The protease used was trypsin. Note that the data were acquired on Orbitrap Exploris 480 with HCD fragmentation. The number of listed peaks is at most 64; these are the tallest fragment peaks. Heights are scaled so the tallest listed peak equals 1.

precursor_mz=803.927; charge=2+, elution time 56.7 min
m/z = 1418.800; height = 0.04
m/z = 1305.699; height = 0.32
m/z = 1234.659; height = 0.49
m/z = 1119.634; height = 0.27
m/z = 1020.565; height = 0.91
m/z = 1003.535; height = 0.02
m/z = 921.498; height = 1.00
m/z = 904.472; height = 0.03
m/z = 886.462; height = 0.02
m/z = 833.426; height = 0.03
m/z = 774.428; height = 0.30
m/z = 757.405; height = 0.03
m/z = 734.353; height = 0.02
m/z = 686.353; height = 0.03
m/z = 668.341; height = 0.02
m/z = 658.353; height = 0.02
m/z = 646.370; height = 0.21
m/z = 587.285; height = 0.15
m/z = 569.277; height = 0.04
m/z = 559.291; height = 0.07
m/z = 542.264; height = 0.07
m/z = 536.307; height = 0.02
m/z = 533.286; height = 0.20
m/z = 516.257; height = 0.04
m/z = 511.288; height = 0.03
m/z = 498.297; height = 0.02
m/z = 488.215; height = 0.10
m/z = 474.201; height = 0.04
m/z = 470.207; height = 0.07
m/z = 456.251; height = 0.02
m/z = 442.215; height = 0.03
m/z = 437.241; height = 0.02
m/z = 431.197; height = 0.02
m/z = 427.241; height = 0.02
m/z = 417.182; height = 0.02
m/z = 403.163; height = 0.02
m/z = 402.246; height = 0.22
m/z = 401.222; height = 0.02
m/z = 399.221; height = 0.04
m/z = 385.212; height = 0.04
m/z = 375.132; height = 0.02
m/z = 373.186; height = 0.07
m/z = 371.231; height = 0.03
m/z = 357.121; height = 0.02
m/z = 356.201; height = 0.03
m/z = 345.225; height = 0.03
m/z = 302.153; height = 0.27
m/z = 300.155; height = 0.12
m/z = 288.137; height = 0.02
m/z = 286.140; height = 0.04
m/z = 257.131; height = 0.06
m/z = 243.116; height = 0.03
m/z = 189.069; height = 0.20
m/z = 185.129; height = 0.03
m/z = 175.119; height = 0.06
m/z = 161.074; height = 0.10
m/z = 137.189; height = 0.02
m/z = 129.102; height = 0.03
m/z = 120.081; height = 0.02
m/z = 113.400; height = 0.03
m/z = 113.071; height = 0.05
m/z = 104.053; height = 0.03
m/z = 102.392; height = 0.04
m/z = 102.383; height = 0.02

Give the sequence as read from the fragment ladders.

The precursor at m/z 803.927, charge 2+, has a neutral mass of 1605.839 Da.

The y-ion series, read from the C-terminus, with a start of 19.018 (water plus a proton):
y1 175.119: +156.101 = R
y3 345.225: +170.106 = a gap that may be A + V, or G + L/I (this step gives no order)
y4 402.246: +57.021 = G
y5 533.286: +131.040 = M
y6 646.370: +113.084 = L/I
y7 774.428: +128.058 = Q
y8 921.498: +147.070 = F
y9 1020.565: +99.067 = V
y10 1119.634: +99.069 = V
y11 1234.659: +115.025 = D
y12 1305.699: +71.040 = A
Delta (MH+ - last y): 301.15 = residues left unassigned

b fragments, read from the N-terminus, starting with one proton (1.007):
b2 189.069: +188.062 = a gap that may be G + M, or S + T (this step gives no order)
b3 302.153: +113.084 = L/I
b4 373.186: +71.033 = A
b5 488.215: +115.029 = D
b6 587.285: +99.070 = V
b7 686.353: +99.068 = V
b8 833.426: +147.073 = F

These singly charged ions give only part of the sequence: [188.062 Da]LADVVFQLMG[170.106 Da]R. Mass does not tell L from I, so L stands for either.

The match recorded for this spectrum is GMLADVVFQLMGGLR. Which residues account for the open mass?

Gap 188.062 -> GM (188.062)
Gap 170.106 -> GL (170.106)
Whole peptide: calculated 1605.837 Da, measured 1605.839.

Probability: 0.99
What each peak is: {"175.119": "y1", "345.225": "y3", "402.246": "y4", "533.286": "y5", "646.370": "y6", "774.428": "y7", "921.498": "y8", "1020.565": "y9", "1119.634": "y10", "1234.659": "y11", "1305.699": "y12", "189.069": "b2", "302.153": "b3", "373.186": "b4", "488.215": "b5", "587.285": "b6", "686.353": "b7", "833.426": "b8", "516.257": "y5-NH3", "757.405": "y7-NH3", "904.472": "y8-NH3", "1003.535": "y9-NH3", "470.207": "b5-H2O", "569.277": "b6-H2O", "668.341": "b7-H2O", "161.074": "a2", "559.291": "a6", "185.129": "internal LA", "286.140": "internal ADV", "300.155": "internal LAD", "399.221": "internal LADV", "431.197": "internal MLAD", "104.053": "immonium M", "120.081": "immonium F"}